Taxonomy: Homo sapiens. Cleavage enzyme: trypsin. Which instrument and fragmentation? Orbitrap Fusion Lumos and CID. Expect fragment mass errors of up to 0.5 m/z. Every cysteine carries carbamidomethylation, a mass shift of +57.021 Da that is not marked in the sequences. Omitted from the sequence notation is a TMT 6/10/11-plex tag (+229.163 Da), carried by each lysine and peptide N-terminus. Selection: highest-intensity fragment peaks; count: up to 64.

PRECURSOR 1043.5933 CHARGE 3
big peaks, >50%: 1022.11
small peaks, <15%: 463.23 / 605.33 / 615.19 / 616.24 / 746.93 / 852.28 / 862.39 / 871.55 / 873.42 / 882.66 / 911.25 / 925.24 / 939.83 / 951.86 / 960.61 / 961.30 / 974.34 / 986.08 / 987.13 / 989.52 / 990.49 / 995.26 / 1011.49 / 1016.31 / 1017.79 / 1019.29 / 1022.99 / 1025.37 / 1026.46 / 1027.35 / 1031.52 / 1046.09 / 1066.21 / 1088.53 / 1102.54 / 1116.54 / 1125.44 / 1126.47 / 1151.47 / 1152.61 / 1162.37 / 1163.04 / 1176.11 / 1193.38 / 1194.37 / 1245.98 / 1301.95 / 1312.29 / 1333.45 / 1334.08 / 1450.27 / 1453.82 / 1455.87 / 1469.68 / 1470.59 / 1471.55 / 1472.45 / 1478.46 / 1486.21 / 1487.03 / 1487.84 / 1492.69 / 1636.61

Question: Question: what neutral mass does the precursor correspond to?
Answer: The value is 3127.758 Da, the product of (m/z − 1.00728) and 3.

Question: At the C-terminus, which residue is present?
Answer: It is lysine (K).

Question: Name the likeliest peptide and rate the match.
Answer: YLVSLGCIKPLCDLLTVM[Oxidation]DSK (confidence 98%)

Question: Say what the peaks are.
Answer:
1312.29  y19++
605.33  b3+ +YLV
1022.11  b7+
746.93  b9++ +IK
989.52  b13++
1102.54  b15++ +LL
1022.99  b7+ isotope

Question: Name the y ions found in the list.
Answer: y19.

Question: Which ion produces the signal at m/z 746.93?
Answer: For m/z 746.93, the assignment is b9++: the first 9 residues (YLVSLGCIK), charge 2+.

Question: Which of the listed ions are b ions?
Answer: b3, b7, b9, b13 and b15.